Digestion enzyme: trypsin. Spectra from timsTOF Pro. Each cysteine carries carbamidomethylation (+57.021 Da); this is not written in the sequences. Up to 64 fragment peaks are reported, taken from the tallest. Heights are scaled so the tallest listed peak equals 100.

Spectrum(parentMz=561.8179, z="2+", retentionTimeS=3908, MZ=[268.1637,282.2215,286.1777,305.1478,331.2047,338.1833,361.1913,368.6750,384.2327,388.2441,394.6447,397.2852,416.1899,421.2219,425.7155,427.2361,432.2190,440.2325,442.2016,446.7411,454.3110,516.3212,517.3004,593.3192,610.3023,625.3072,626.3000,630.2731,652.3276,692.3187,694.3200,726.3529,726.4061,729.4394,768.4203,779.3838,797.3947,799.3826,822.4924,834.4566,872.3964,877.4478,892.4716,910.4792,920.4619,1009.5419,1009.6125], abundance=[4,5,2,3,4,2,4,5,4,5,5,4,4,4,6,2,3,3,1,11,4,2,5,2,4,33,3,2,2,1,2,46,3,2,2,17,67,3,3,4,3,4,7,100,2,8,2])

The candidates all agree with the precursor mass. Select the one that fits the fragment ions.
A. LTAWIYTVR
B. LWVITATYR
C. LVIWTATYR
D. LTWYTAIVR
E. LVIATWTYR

The answer is E, LVIATWTYR.

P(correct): 99%
Fragment ions: {"int IAT-H2O": 268.1637, "int IAT": 286.1777, "y2": 338.1833, "b4": 397.2852, "y3-H2O": 421.2219, "y7-H2O^2": 446.7411, "y4": 625.3072, "y5": 726.3529, "y6-H2O": 779.3838, "y6": 797.3947, "y7-H2O": 892.4716, "y7": 910.4792, "y8": 1009.5419}